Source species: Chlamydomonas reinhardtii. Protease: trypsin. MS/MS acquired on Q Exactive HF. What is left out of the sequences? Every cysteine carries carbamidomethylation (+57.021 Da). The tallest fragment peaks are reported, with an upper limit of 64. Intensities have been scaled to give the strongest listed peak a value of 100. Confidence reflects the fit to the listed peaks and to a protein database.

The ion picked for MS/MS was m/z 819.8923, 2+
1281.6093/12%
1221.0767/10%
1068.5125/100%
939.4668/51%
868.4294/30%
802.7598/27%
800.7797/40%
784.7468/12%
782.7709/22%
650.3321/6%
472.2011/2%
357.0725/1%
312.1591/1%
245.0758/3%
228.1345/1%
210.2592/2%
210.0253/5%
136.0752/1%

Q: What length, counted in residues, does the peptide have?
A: 14 residues in total.

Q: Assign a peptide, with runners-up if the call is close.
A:
#1 EDINVEAAFTCITR (99%)

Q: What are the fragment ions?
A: internal-IN 228.13; b2 245.08; b4 472.20; y5 650.33; y7 868.43; y8 939.47; y9 1068.51; y11 1281.61